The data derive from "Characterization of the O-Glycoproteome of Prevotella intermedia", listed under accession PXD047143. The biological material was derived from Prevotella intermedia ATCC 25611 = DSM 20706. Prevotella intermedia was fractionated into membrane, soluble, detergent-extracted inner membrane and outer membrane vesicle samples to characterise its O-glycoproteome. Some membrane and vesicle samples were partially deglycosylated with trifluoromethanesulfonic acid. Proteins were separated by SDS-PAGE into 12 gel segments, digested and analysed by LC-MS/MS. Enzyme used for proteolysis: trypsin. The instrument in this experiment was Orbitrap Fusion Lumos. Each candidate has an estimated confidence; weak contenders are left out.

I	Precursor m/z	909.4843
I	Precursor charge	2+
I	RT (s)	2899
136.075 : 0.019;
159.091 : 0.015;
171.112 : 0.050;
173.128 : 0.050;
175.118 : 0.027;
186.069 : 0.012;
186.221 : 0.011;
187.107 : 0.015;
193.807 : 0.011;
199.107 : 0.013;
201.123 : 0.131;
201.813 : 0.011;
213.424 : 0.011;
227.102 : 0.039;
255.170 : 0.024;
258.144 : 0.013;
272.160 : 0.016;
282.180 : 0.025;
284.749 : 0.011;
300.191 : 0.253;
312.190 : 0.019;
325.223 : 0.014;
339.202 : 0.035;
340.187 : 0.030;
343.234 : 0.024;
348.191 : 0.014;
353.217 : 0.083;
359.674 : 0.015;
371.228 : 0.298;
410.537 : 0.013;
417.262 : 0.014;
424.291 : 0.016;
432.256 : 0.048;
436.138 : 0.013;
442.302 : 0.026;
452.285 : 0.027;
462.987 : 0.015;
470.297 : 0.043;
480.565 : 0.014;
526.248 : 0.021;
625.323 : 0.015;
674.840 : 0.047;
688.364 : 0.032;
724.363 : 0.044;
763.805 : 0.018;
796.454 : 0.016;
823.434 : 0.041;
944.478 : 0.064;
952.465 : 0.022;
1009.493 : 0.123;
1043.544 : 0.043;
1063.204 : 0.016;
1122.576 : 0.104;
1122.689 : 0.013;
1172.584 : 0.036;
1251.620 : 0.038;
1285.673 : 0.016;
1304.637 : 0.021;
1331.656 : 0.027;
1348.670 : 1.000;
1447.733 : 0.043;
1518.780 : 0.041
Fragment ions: y1 (175.118), y4 (432.256), y6 (724.363), y7 (823.434), y8 (952.465), y9 (1009.493), y10 (1122.576), y11 (1251.620), y12 (1348.670), y12^2 (674.840), y13 (1447.733), y14 (1518.780), b2 (201.123), b3 (300.191), b4 (371.228), b5 (470.297), y12-NH3 (1331.656), b3-H2O (282.180), b4-H2O (353.217), b5-H2O (452.285), a2 (173.128), a4 (343.234), a5 (442.302), int. VA (171.112), int. PE-CO (199.107), int. PE (227.102), int. GTV (258.144), int. PEI (340.187), int. PEIGE (526.248), imm(Y) (136.075)
Candidates:
- SIVAVPEIGEVYEGTVR 0.99
Elemental formula: C81H132N20O27
Source protein: Polyribonucleotide nucleotidyltransferase (pnp, A0A2G9IGZ6)
Position in protein: 627-643
Likely also present: ALYWLEVGAQPTDTVR, charge 2, m/z 909.97; its peaks: b3 (348.191), y6 (688.364), y9 (944.478), y10 (1043.544), y11 (1172.584), y12 (1285.673)